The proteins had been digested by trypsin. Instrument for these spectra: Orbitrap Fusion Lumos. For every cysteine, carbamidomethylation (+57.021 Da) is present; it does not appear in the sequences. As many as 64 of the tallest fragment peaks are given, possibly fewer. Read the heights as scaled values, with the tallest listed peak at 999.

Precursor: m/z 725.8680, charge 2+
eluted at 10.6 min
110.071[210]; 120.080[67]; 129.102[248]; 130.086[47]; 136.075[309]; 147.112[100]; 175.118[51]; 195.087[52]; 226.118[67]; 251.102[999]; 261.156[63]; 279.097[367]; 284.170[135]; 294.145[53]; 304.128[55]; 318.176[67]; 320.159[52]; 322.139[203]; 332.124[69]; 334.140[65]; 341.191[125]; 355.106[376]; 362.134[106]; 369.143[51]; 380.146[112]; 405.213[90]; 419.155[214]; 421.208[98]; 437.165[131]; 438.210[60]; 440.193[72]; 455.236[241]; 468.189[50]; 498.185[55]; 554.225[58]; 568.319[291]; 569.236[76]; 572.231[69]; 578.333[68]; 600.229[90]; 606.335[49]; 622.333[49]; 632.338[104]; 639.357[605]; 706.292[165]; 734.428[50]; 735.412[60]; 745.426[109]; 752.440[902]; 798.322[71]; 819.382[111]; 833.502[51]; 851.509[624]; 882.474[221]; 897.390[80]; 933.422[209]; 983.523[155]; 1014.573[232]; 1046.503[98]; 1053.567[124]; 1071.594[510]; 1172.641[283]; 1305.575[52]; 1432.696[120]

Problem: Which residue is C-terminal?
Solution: That is lysine (K).

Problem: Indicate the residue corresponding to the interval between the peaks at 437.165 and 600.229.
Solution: It works out to 163.064, which fits tyrosine (Y) (residue mass 163.063).

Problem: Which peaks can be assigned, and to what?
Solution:
y1 147.112
y2 284.170
y3 341.191
y4 455.236
y5 568.319
y6 639.357
y7 752.440
y8 851.509
y9 1014.573
y10 1071.594
y11 1172.641
b2 279.097
b3 380.146
b4 437.165
b5 600.229
y1-H2O 129.102
y1-NH3 130.086
y4-NH3 438.210
y6-NH3 622.333
y7-NH3 735.412
b3-H2O 362.134
b4-H2O 419.155
a2 251.102
a5 572.231
GH internal 195.087
YTG-H2O internal 304.128
GYV internal 320.159
YTG internal 322.139
TGYV internal 421.208
imm. H 110.071
imm. Y 136.075

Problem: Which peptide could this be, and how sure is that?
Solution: DYTGYVLALNGHK (prob. 99%)

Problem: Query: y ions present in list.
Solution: y1, y2, y3, y4, y5, y6, y7, y8, y9, y10 and y11.

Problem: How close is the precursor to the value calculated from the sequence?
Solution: Theory gives m/z 725.8699; the error is then -2.6 ppm.

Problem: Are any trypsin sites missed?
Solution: Count: 0.

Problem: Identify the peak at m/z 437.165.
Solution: m/z: 437.165 | Ion: b4 | Description: the first 4 residues (DYTG), charge 1+